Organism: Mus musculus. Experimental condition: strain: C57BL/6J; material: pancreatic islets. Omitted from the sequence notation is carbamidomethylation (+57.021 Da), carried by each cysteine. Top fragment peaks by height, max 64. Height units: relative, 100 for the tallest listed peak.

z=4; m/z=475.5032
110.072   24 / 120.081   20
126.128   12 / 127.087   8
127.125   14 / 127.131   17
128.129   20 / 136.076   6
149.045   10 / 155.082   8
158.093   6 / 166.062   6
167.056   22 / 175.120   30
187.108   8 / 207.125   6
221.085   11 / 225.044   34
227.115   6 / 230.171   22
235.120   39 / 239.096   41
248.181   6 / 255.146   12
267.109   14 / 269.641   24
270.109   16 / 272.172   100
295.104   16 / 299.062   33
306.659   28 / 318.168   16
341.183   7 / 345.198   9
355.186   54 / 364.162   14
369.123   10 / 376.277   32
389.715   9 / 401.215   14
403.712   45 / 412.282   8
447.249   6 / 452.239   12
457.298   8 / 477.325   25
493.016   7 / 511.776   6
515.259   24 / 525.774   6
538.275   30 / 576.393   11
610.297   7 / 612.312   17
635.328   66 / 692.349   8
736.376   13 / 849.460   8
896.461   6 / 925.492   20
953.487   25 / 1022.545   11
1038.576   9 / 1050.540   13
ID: PGN[Deamidated]VSRPPPFLTPHQ[Deamidated]PR (confidence 99%)
Modifications: deamidation on N3 and deamidation on Q15
Elemental formula: C86H131N25O24
Calculated monoisotopic mass: 1897.9799 Da
Precursor mass error: +2.0 ppm
Species: Mus musculus
Measured neutral mass: 1897.984 Da
Peaks accounted for:
110.072 → immonium H
120.081 → immonium F
127.087 → a2
155.082 → b2
158.093 → y1-NH3
175.120 → y1
187.108 → internal VS
207.125 → internal PH-CO
235.120 → internal PH
255.146 → y2-NH3
267.109 → internal HQ[Deamidated]
269.641 → y4++
270.109 → b3
272.172 → y2
306.659 → b6++
318.168 → y5++
355.186 → b7++
364.162 → internal PHQ[Deamidated]
401.215 → y3
403.712 → b8++
452.239 → b9++
525.774 → b10++
538.275 → y4
612.312 → b6
635.328 → y5
736.376 → y6
849.460 → y7
1022.545 → a10
1050.540 → b10